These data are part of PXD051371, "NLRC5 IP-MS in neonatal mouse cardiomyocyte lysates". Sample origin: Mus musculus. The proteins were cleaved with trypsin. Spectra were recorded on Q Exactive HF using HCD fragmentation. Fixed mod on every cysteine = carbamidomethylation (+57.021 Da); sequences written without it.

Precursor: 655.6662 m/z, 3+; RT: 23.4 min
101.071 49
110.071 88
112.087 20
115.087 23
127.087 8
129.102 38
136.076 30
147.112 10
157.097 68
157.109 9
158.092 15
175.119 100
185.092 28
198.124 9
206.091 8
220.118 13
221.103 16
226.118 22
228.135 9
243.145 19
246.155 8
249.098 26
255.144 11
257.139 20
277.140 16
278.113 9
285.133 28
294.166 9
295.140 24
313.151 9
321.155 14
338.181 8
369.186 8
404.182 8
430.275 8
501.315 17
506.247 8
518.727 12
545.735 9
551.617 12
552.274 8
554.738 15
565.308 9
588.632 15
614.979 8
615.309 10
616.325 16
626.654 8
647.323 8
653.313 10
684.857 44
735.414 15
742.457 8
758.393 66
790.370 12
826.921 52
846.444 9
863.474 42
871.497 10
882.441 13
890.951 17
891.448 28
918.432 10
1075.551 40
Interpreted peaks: 101.071 = imm Q; 110.071 = imm H; 112.087 = imm R-NH3; 136.076 = imm Y; 157.097 = a(2); 157.109 = y(1)-H2O; 158.092 = y(1)-NH3; 175.119 = y(1); 185.092 = b(2); 198.124 = int. PQ-CO; 226.118 = int. PQ; 228.135 = int. IN; 257.139 = int. HF-CO; 285.133 = int. HF; 294.166 = int. HR; 295.140 = b(3)-H2O; 313.151 = b(3); 321.155 = y(2)-NH3; 338.181 = y(2); 369.186 = int. RPD; 506.247 = int. HRPD; 551.617 = y(13) 3+; 565.308 = y(4); 616.325 = y(10) 2+; 626.654 = y(15) 3+; 684.857 = y(11) 2+; 735.414 = y(6); 758.393 = y(12) 2+; 826.921 = y(13) 2+; 846.444 = y(7)-NH3; 863.474 = y(7); 882.441 = y(14)-NH3 2+; 890.951 = y(14) 2+; 891.448 = y(14) 2+ M+1; 1075.551 = y(9)
Top hit: SPQHFHRPDQGINIYR, probability 0.99
Mass error: +0.1 ppm; Intensity explained: 72%; Protein match: Actin-binding LIM protein 1 (Ablim1, E9Q9C7); Protein positions: 397-412; Taxon: Mus musculus; Neutral mass: 1963.977 Da